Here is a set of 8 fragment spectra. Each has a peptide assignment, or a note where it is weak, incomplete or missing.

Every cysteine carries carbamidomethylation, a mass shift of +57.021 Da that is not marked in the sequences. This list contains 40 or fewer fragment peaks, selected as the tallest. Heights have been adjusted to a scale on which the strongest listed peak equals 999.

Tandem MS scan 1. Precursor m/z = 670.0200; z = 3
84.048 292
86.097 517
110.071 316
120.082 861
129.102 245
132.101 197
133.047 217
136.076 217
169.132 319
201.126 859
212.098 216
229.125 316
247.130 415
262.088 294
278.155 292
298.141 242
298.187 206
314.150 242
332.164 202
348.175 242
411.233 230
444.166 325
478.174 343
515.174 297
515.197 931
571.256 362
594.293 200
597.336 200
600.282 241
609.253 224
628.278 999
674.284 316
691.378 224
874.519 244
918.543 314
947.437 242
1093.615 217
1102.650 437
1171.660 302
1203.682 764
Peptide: DLGPTLLVHGVTPVTCTDL (highly likely)
Identified fragments:
86.097  immonium L/I
110.071  immonium H
132.101  y1
201.126  a2
247.130  y2
348.175  y3
597.336  b6
600.282  y11++
609.253  y5
674.284  int(PVTCTD)
1203.682  b12

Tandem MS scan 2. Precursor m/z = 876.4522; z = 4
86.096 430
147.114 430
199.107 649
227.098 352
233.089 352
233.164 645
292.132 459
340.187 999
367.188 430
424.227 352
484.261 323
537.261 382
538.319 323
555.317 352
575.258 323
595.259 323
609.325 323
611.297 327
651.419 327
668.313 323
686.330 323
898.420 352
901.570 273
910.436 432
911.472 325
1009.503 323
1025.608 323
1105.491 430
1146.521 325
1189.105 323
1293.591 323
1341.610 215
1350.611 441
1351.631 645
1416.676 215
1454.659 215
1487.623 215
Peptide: IFYQDSVGVVGSPEIVVLLHGFPTSSYDWYK (about even)
Identified fragments:
86.096  immonium L/I
147.114  y1
233.164  a2
340.187  int(PEI)
424.227  b3
910.436  b8
1009.503  b9
1146.521  y9
1189.105  y21-H2O++
1293.591  y10
1350.611  y11

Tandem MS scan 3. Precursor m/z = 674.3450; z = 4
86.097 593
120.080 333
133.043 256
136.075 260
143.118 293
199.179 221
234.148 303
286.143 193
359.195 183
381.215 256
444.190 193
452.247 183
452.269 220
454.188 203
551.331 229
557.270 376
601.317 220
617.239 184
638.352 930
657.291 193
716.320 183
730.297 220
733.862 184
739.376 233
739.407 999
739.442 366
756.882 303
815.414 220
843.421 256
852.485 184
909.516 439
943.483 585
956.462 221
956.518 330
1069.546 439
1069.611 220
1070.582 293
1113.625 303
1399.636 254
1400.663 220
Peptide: ADQELLLYSHDNIICGITSVAFSK (highly likely)
Identified fragments:
86.097  immonium L/I
120.080  immonium F
133.043  immonium C(cam)
136.075  immonium Y
234.148  y2
359.195  int(GITS)
381.215  y3
452.247  y4
638.352  y6
739.407  y7
756.882  b13++
852.485  y8
909.516  y9
956.462  y17++
1069.546  y10
1399.636  b12

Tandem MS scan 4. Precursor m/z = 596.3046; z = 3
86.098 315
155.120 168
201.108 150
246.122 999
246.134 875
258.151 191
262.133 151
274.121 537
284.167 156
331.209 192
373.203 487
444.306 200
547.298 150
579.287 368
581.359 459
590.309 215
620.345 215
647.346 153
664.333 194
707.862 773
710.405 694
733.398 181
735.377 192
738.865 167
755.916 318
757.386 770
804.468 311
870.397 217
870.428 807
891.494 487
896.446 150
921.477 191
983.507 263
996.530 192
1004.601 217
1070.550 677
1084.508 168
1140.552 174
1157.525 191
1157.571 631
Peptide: CLVSGLSSLCEHLGVR (almost certain)
Identified fragments:
86.098  immonium L/I
246.122  a2
274.121  b2
331.209  y3
579.287  y10++
581.359  y5
590.309  parent-H2O+++
664.333  y12++
707.862  y13++
710.405  y6
757.386  y14++
870.428  y7
983.507  y8
1070.550  y9
1140.552  y10-NH3
1157.571  y10

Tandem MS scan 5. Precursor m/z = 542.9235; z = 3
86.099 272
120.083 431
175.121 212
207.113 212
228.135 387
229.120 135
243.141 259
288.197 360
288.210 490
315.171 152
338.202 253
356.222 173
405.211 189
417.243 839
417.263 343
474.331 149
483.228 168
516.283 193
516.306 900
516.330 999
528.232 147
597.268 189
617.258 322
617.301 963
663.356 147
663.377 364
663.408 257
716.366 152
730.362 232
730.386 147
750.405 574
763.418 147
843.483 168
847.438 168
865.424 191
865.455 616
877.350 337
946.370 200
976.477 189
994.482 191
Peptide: LNSSGSSEDSFVEIR (almost certain)
Identified fragments:
86.099  immonium L/I
120.083  immonium F
175.121  y1
228.135  b2
315.171  b3
417.243  y3
516.306  y4
528.232  b6-H2O
663.377  y5
750.405  y6
847.438  y7-H2O
865.455  y7
877.350  b9
946.370  b10-H2O
976.477  y8-H2O
994.482  y8

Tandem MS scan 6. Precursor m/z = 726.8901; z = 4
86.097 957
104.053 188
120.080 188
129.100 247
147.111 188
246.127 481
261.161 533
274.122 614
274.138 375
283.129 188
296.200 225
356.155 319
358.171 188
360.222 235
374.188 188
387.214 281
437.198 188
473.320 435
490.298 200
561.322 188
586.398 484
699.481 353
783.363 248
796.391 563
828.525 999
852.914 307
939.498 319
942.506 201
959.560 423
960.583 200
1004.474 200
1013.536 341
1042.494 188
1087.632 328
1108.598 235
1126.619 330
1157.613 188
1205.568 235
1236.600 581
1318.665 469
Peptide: LCIYTDNSIRPEELLQMELLLVNK (highly likely)
Identified fragments:
86.097  immonium L/I
104.053  immonium M
147.111  y1
246.127  a2
274.122  b2
360.222  y3
586.398  y5
699.481  y6
828.525  y7
852.914  b14++
959.560  y8
1087.632  y9
1236.600  b10

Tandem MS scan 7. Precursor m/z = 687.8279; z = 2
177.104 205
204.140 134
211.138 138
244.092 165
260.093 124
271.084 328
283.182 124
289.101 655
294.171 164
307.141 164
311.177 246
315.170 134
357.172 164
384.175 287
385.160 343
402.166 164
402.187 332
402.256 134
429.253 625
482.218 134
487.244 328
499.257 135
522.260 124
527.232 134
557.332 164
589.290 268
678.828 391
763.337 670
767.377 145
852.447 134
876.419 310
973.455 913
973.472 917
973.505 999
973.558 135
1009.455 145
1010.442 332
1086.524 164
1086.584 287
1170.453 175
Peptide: QCIPISSCPQGK (highly likely)
Identified fragments:
271.084  b2-H2O
289.101  b2
315.170  y3-NH3
384.175  b3-H2O
385.160  b3-NH3
402.187  b3
429.253  y4
487.244  y9++
678.828  parent-H2O++
763.337  y7
876.419  y8
973.472  y9

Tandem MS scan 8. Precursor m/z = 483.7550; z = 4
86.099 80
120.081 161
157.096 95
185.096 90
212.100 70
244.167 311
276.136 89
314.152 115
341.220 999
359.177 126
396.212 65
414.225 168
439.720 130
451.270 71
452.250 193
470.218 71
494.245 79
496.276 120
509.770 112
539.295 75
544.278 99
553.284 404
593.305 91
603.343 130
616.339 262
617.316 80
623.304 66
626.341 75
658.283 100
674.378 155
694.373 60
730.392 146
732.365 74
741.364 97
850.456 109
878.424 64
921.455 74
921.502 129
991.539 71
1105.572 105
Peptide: SPAGSIVHELNPNFQPPK (highly likely)
Identified fragments:
86.099  immonium L/I
120.081  immonium F
157.096  a2
244.167  y2
276.136  int(FQ)
341.220  y3
414.225  y7++
439.720  b9++
451.270  y4-H2O
452.250  y4-NH3
544.278  b11-H2O++
553.284  b11++
593.305  b12-NH3++
616.339  y5
730.392  y6
732.365  b14++
878.424  b9
991.539  b10
1105.572  b11

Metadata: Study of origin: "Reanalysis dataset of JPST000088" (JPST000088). Species sampled: Homo sapiens. Digested with trypsin. The data come from TripleTOF 5600.